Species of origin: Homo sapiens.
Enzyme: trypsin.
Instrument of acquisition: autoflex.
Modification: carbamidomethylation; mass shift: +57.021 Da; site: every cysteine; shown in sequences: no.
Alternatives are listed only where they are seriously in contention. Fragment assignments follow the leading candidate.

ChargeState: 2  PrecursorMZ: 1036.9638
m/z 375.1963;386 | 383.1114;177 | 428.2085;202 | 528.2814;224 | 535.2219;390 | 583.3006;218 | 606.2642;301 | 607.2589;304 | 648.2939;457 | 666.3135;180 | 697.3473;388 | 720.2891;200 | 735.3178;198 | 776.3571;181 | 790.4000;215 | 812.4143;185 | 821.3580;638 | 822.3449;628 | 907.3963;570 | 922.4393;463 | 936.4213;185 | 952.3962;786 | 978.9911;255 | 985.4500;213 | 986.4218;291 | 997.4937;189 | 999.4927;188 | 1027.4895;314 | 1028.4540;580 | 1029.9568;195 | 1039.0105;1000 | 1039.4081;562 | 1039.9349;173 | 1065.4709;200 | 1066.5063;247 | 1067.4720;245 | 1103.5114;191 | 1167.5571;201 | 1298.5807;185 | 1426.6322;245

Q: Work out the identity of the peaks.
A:
375.1963: y3
535.2219: y4
606.2642: y5
648.2939: b7
776.3571: b8
821.3580: y7
907.3963: b9
952.3962: y8
1028.4540: parent-NH3++
1065.4709: y9
1103.5114: b11-H2O

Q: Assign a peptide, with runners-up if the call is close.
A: AFVDSGAQMTIMSQACAER
Confidence: 0.99

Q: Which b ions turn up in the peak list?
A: b7, b8 and b9.

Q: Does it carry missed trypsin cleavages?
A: None present.